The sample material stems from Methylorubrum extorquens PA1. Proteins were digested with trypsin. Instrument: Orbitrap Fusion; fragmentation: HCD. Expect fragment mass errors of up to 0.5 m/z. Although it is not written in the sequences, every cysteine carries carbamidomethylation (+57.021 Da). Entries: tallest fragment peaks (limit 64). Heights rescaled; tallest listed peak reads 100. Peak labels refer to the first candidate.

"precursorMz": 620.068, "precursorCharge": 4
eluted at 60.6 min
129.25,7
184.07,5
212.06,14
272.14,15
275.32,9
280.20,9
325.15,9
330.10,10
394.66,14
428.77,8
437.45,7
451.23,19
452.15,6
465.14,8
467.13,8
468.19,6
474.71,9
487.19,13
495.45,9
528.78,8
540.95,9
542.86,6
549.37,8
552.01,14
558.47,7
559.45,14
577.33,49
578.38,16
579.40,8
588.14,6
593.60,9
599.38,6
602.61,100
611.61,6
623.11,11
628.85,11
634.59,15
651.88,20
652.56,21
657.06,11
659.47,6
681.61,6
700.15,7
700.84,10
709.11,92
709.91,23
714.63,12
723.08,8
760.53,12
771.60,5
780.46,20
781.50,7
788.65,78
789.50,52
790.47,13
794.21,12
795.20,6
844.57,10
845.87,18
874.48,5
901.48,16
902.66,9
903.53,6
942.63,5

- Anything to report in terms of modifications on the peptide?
  No modification to report.

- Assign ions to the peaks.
  m/z 602.61: y10(2+)
m/z 709.11: y12(2+)
m/z 788.65: b6 or y13(2+)
m/z 577.33: b4
m/z 651.88: y11(2+)
m/z 451.23: b7(2+)
m/z 845.87: y14(2+)
m/z 901.48: b7
m/z 578.38: b4+i
m/z 634.59: y16(3+)
m/z 394.66: b6(2+)
m/z 552.01: y9(2+)
m/z 495.45: y8(2+)
m/z 549.37: a4
m/z 558.47: y4
m/z 659.47: y5

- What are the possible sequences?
  1. CRFLPNLCNVTLQSDTLNRR [almost certain]

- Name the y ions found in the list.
  y4, y5, y8, y9, y10, y11, y12, y14 and y16.

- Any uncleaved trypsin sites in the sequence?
  Missed sites: 2, after R2 and R19.